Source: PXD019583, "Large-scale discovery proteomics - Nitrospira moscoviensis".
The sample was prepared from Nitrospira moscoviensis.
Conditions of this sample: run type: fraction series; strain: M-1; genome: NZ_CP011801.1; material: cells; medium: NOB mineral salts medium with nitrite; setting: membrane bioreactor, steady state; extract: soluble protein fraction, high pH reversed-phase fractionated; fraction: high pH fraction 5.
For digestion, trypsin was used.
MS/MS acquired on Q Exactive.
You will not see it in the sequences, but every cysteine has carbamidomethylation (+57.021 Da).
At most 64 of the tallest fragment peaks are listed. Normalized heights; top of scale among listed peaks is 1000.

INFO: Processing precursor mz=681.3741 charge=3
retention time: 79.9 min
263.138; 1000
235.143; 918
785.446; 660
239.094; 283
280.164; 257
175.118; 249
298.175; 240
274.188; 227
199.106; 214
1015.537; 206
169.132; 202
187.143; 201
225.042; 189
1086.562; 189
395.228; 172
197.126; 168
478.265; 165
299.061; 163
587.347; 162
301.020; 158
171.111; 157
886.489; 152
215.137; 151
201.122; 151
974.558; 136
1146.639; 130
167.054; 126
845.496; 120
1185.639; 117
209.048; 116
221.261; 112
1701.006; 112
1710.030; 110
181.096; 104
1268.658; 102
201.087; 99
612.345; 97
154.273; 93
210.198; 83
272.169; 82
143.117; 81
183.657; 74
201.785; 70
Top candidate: VYVPTPVTVAETPTLAEVR
Chance of being right: 99%
PTMs: none
Molecular formula: C93H152N22O29
Theoretical neutral mass: 2041.1096 Da
Precursor error: -4.4 ppm
Backbone bonds with an ion: 9 of 18
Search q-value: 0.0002
Protein: PilZ domain-containing protein (NITMOv2_3417, A0A0K2GG24)
Protein positions: 72-90
Protein's organism: Nitrospira moscoviensis
Peak annotations: 143.117 (int(VA-CO)); 169.132 (int(VP-CO)); 171.111 (int(VA)); 175.118 (y1); 181.096 (int(PT-H2O)); 187.143 (int(TL-CO)); 197.126 (int(VP)); 199.106 (int(PT)); 201.087 (int(AE)); 201.122 (int(VT)); 215.137 (int(TL)); 235.143 (a2); 263.138 (b2); 274.188 (y2); 280.164 (int(VPT-H2O)); 298.175 (int(VPT)); 395.228 (int(VPTP)); 587.347 (y5); 785.446 (y7); 886.489 (y8); 1015.537 (y9); 1086.562 (y10); 1185.639 (y11)